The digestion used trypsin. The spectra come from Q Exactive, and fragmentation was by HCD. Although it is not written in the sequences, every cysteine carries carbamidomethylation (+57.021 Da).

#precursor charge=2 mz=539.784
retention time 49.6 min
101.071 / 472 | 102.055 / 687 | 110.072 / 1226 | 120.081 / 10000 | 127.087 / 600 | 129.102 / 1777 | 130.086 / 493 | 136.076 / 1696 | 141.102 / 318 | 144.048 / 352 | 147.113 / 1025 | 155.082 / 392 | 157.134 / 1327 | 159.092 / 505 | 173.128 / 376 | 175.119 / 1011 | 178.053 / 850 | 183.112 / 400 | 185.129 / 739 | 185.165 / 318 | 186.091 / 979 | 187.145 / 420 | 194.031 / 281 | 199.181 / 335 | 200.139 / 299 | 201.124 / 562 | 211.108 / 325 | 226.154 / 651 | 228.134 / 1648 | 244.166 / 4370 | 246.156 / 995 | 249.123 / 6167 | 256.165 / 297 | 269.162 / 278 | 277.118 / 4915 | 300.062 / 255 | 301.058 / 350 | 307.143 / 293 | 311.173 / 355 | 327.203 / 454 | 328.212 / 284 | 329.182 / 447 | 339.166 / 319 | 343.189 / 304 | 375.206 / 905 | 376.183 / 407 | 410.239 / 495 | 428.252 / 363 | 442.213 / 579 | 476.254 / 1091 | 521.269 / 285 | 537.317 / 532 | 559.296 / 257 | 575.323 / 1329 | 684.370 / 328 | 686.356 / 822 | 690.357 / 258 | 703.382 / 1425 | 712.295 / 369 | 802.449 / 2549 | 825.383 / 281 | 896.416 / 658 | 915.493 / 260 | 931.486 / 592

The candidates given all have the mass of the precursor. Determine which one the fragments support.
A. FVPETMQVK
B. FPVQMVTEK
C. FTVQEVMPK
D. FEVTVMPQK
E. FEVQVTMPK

The answer is E. How many b and y ions match? 2 for A, 2 for B, 6 for C, 6 for D and 10 for E.

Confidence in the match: 99%
Assigned peaks:
  101.07 imm Q
  102.06 imm E
  120.08 imm F
  129.10 y1-H2O
  130.09 y1-NH3
  147.11 y1
  173.13 int. VT-CO
  183.11 int. VT-H2O
  200.14 int. VQ-CO
  201.12 int. VT
  226.15 y2-H2O
  228.13 int. VQ
  244.17 y2
  249.12 a2
  277.12 b2
  311.17 int. QVT-H2O
  327.20 int. VQV
  329.18 int. QVT
  343.19 y6-H2O 2+
  375.21 y3
  376.18 b3
  428.25 int. VQVT
  476.25 y4
  575.32 y5
  686.36 b6-H2O
  703.38 y6
  802.45 y7
  931.49 y8